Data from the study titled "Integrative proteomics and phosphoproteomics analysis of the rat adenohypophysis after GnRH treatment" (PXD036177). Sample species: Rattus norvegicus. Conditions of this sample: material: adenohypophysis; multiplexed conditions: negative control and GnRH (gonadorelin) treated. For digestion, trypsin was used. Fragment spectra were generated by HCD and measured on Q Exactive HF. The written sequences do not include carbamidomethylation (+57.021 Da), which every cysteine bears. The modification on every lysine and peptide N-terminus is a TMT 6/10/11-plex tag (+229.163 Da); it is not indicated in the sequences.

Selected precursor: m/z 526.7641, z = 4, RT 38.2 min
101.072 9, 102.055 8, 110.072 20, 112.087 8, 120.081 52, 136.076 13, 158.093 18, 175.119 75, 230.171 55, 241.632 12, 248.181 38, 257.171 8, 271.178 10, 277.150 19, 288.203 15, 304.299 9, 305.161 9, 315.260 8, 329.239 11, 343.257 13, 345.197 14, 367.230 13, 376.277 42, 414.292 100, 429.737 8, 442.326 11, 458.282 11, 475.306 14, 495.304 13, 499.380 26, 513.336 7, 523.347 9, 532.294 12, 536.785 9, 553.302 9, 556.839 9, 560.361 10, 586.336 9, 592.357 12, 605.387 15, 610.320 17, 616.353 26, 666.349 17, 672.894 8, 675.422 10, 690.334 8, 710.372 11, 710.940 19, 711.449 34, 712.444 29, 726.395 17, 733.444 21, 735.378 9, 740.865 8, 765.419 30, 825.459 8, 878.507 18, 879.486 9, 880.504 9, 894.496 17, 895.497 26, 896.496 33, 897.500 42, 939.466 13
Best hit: none found
Measured neutral mass: 2103.027 Da